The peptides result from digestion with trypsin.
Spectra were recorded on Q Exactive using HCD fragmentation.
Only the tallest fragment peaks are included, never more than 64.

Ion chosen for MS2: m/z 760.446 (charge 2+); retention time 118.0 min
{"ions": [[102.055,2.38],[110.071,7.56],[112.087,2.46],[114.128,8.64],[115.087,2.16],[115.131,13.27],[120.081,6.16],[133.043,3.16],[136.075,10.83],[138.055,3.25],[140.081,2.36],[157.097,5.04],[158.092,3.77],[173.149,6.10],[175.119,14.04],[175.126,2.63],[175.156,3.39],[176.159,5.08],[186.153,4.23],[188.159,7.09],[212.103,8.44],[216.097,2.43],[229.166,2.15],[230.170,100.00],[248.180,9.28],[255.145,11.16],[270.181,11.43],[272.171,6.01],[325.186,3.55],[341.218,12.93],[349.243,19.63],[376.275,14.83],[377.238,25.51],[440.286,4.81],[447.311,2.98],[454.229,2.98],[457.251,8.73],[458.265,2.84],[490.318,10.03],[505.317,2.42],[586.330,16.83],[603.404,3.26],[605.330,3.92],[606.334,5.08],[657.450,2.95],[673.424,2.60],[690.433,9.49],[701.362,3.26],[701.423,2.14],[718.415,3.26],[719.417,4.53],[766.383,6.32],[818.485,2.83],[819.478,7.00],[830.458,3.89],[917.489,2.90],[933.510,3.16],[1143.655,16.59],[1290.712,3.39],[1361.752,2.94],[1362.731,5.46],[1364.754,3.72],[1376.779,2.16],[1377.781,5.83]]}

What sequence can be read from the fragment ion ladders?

For precursor m/z 760.446 and charge 2+: neutral mass 1518.877 Da.

The y series is read from the C-terminus and starts from water plus a proton (19.018):
y1 376.275: +357.257 = K(+229.16)
y2 490.318: +114.043 = N
y3 603.404: +113.086 = L/I
y4 690.433: +87.029 = S
y5 819.478: +129.045 = E
y? 1143.655: +324.177 = residues not identified by this step
Beyond the last y ion, up to the whole peptide (MH+): 376.23 = F with the terminal +229.16

The b ions, taken from the N-terminus, build up from a proton (1.007):
b1 377.238: +376.231 = F with the terminal +229.16
b? 701.423: +324.185 = residues not identified by this step
b? 830.458: +129.035 = E
b? 917.489: +87.031 = S
MH+ minus water minus the last b ion: 584.39 = residues not identified by this step

Sequence with mass gaps: [TMT6plex]-F[324.185 Da]ESLNK[TMT6plex]. L stands for leucine or isoleucine, which have the same mass.

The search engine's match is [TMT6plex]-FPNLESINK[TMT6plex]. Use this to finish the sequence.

324.185 = PNL (calculated 324.180)
Whole peptide: calculated 1518.881 Da, measured 1518.877.

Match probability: 99%
Identified fragments: y1 (376.275); y2 (490.318); y3 (603.404); y4 (690.433); y5 (819.478); y8 (1143.655); b1 (377.238); b4 (701.423); b5 (830.458); b6 (917.489); y6-NH3++ (458.265); a1 (349.243); a4 (673.424); internal-PNL (325.186); internal-PNLE (454.229); immonium E (102.055); immonium F (120.081); cleaved tag (230.170)